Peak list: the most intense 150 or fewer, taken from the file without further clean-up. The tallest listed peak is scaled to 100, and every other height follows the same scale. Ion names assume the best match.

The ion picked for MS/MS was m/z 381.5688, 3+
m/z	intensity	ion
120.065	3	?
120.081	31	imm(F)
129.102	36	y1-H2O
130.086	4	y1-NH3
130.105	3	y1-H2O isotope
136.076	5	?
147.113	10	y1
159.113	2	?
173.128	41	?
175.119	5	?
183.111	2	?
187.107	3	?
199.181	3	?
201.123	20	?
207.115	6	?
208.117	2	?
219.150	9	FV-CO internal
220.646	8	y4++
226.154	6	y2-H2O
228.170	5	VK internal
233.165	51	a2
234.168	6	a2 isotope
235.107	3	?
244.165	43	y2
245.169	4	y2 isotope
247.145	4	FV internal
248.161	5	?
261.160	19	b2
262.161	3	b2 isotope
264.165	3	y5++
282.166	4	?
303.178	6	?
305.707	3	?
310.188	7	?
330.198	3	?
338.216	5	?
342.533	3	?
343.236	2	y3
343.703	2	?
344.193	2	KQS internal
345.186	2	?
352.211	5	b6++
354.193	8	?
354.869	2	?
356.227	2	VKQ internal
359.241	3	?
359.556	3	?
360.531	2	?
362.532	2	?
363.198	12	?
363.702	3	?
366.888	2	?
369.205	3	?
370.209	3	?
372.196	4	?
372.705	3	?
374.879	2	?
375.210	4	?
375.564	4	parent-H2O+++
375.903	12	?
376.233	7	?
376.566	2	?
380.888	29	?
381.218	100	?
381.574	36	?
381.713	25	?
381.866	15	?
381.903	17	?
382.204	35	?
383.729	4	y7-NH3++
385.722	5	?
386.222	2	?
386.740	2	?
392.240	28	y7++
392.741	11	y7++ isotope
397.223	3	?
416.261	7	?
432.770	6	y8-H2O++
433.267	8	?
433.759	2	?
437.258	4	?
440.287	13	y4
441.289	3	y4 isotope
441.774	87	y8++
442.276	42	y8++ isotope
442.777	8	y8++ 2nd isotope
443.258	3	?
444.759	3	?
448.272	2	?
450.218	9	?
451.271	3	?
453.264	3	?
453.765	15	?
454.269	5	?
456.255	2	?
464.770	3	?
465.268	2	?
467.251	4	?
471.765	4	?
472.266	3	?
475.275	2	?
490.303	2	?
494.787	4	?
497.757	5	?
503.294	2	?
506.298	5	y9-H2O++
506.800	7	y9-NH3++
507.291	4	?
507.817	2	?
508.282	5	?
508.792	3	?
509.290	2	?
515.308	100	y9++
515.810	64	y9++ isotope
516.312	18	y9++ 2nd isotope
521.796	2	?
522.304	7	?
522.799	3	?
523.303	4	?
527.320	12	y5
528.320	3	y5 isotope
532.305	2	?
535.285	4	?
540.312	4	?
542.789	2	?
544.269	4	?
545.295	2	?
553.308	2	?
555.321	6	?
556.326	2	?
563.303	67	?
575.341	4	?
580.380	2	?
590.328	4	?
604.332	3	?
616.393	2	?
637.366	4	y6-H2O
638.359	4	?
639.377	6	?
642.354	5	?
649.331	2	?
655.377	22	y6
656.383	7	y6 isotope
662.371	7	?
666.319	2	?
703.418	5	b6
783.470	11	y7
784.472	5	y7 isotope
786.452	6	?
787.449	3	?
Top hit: LFVKQSPVPK - 0.99
Modifications: none | Formula: C55H91N13O13 | Calculated monoisotopic mass: 1141.6859 Da | Bonds covered: 9 of 9 | Precursor neutral mass: 1141.685 Da

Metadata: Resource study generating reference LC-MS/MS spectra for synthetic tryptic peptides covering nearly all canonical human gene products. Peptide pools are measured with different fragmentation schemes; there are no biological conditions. Recorded for this sample: run type: standard. The method of fragmentation was HCD. No biological sample was used; the peptides were synthesised.